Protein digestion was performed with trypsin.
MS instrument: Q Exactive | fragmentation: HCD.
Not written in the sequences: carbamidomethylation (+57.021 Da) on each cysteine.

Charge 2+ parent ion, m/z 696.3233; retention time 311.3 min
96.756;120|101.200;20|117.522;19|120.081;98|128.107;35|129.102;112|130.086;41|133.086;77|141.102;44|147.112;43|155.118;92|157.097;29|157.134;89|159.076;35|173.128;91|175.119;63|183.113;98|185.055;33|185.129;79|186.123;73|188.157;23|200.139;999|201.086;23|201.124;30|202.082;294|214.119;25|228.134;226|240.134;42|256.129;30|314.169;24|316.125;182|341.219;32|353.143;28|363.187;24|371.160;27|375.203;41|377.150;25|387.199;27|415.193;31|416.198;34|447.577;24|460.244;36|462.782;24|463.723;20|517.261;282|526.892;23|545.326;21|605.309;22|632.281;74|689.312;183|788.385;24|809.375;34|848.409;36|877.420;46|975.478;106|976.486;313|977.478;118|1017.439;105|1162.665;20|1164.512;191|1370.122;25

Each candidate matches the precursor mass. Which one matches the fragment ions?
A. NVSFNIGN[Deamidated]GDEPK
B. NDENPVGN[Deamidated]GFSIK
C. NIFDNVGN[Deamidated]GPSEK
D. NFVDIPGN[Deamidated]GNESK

C, namely NIFDNVGN[Deamidated]GPSEK. Matched b and y ion counts: 2 for A, 3 for B, 11 for C and 2 for D.

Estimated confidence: 99%
Labelled peaks: 120.081 = immonium F; 129.102 = y1-H2O; 130.086 = y1-NH3; 147.112 = y1; 157.097 = int(VG); 186.123 = int(NV-CO); 200.139 = a2; 214.119 = int(NV); 228.134 = b2; 363.187 = y3; 375.203 = b3; 460.244 = y4; 517.261 = y5; 632.281 = y6; 689.312 = y7; 788.385 = y8; 1017.439 = y10; 1164.512 = y11